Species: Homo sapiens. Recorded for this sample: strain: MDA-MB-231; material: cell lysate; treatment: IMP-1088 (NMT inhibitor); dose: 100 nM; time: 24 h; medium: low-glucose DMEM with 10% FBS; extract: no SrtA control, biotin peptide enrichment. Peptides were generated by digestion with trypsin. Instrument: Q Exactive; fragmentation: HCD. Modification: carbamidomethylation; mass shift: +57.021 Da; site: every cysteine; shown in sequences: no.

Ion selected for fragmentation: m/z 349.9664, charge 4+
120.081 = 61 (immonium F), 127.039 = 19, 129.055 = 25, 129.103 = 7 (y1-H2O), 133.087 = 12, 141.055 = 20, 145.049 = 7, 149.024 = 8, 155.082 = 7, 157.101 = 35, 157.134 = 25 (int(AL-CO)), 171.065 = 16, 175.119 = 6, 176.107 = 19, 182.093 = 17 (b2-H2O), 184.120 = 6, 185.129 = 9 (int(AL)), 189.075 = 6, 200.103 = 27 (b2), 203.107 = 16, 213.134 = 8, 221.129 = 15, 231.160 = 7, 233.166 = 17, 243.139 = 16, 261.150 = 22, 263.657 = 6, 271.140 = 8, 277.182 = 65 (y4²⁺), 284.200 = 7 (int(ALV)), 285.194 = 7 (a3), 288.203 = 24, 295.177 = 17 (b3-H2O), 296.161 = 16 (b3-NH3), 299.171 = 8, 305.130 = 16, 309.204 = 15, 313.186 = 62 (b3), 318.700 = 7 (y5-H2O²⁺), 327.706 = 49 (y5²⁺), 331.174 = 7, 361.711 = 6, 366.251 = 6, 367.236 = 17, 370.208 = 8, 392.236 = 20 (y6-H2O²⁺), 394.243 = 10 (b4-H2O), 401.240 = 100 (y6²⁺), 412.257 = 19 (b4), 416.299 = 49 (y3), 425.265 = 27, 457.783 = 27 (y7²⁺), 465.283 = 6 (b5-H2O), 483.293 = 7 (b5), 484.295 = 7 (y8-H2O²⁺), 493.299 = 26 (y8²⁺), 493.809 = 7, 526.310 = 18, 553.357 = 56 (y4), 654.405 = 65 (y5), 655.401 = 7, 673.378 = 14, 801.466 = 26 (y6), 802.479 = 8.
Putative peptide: QALVAIFTHLRK
Probability correct: 0.99
Mods: none
Chemical formula: C65H109N19O15
Monoisotopic mass: 1395.8351 Da
Bonds covered: 8 of 11
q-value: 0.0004
Taxon: Homo sapiens
Measured neutral mass: 1395.836 Da
Stretches of unproven order: Q1-A2, L10-K12